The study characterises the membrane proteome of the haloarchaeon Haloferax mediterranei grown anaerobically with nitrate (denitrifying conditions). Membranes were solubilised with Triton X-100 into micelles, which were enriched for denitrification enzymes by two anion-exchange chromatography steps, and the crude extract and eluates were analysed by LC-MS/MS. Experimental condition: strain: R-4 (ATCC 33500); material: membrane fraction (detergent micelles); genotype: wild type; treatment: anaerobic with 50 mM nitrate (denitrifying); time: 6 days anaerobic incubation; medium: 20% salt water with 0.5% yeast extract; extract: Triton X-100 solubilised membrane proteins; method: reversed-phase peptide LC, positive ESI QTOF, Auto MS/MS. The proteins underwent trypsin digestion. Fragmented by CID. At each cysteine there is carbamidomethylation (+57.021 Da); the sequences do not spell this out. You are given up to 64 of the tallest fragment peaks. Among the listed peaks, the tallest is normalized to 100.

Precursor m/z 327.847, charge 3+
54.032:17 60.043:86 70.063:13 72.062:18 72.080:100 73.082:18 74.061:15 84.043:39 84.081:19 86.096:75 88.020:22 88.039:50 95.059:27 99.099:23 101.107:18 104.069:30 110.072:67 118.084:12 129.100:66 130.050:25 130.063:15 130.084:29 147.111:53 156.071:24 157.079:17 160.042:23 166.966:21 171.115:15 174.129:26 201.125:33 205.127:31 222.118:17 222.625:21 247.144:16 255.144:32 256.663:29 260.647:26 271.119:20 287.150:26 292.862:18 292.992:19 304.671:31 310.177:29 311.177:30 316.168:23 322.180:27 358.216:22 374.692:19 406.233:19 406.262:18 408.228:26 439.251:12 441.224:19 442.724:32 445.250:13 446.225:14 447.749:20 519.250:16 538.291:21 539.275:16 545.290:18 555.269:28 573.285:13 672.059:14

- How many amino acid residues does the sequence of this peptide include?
  Length: 8 residues.

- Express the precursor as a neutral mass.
  Take the m/z, subtract 1.00728, multiply what remains by 3, and you get 980.519 Da.

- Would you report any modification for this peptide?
  None.

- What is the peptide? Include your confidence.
  1) SKIDEVYK (very likely)

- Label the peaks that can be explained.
  147.111 y1
74.061 y1^2
310.177 y2
205.127 y3^2
538.291 y4
447.749 y7^2
222.625 b4^2
573.285 b5
287.150 b5^2
130.084 y1-NH3
374.692 y6-H2O^2
555.269 b5-H2O
60.043 a1
72.080 imm(V)
84.043 imm(E-H2O)
84.081 imm(K-NH3)
86.096 imm(L/I)
88.039 imm(D)
101.107 imm(K)